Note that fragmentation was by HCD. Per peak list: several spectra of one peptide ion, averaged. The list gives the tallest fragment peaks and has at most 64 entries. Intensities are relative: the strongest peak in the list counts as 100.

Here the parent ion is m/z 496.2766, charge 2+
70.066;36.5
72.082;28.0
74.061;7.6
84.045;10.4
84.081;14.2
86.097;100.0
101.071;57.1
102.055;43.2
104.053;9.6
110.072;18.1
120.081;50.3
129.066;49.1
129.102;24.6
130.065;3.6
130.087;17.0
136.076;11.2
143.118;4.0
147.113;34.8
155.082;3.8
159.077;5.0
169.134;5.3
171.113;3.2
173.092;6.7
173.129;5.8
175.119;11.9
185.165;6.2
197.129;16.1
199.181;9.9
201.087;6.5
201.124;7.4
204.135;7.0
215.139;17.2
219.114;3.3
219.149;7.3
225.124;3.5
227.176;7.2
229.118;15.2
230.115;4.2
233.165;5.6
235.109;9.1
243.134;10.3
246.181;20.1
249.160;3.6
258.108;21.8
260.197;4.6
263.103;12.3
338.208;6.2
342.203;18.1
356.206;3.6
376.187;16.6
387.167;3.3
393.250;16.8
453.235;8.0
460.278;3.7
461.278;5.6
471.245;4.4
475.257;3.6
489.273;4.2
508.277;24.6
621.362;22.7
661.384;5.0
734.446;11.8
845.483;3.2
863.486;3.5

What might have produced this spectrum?
GAELLDFVK (99%)

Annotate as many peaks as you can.
| m/z | ion |
|---|---|
| 72.082 | immonium V |
| 84.045 | immonium E-H2O |
| 84.081 | immonium K-NH3 |
| 86.097 | immonium L/I |
| 101.071 | a2 |
| 102.055 | immonium E |
| 120.081 | immonium F |
| 129.066 | b2 |
| 129.102 | y1-H2O |
| 130.087 | y1-NH3 |
| 147.113 | y1 |
| 173.092 | internal AE-CO |
| 199.181 | internal LL-CO |
| 201.087 | internal AE |
| 201.124 | internal LD-CO |
| 215.139 | internal EL-CO |
| 225.124 | internal EL-H2O |
| 227.176 | internal LL |
| 229.118 | internal LD |
| 230.115 | a3 |
| 235.109 | internal DF-CO |
| 243.134 | internal EL |
| 246.181 | y2 |
| 258.108 | b3 |
| 263.103 | internal DF |
| 342.203 | internal LLD |
| 376.187 | internal LDF |
| 393.250 | y3 |
| 471.245 | internal ELLD |
| 475.257 | internal LDFV |
| 489.273 | internal LLDF |
| 508.277 | y4 |
| 621.362 | y5 |
| 734.446 | y6 |
| 845.483 | y7-H2O |
| 863.486 | y7 |

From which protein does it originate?
D-galactonate dehydratase (dgoD, Q6BF17), residues 320 to 328.

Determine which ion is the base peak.
Peak m/z 86.097 -> immonium L/I: the immonium ion of leucine or isoleucine.

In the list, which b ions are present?
b2 and b3.